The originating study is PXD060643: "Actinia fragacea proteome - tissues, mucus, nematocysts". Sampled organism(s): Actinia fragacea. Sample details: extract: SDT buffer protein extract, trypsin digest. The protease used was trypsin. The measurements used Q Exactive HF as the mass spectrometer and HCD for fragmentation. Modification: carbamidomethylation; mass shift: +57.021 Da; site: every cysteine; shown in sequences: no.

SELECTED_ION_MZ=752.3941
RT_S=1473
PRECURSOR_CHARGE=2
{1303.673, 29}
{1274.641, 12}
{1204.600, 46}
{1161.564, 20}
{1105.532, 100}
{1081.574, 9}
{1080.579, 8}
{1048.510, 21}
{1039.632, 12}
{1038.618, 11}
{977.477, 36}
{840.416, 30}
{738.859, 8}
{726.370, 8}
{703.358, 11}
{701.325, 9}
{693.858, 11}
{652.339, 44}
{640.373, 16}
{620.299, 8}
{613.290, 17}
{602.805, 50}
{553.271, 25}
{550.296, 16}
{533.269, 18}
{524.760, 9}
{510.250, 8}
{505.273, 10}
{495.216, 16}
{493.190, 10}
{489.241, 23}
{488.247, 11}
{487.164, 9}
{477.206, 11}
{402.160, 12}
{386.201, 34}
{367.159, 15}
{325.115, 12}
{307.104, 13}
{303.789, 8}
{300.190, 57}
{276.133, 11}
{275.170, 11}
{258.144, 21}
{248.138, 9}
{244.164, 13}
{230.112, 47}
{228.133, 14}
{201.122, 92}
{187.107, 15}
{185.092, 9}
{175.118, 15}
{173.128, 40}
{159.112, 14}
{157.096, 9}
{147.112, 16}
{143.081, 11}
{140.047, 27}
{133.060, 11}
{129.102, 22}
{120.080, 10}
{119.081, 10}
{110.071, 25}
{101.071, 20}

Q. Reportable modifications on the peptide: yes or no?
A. No reportable modification.

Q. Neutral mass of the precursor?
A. 1502.774 Da, from (m/z − 1.00728) × 2.

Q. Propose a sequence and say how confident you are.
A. TVVVGAHNLYSSTR, high

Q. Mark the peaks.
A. y_10 1105.532, b_2 201.122, b_3 300.190, y_11²⁺ 602.805, y_11 1204.600, y_12²⁺ 652.339, a_2 173.128, y_8 977.477, y_7 840.416, y_12 1303.673, y_10²⁺ 553.271, immonium H 110.071, y_8²⁺ 489.241, int(VG-CO) 129.102, y_9 1048.510, y_5 613.290, y_1 175.118, int(NL) 228.133, y_9²⁺ 524.760, int(VG) 157.096, y_6 726.370

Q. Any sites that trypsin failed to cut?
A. Count: 0.

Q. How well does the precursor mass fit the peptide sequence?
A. The theoretical m/z is 752.3993, which gives an error of -7.0 ppm.

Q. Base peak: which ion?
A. The annotation at m/z 1105.532 is y_10, which stands for the last 10 residues (GAHNLYSSTR), charge 1+.

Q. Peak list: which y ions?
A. y1, y5, y6, y7, y8, y9, y10, y11 and y12.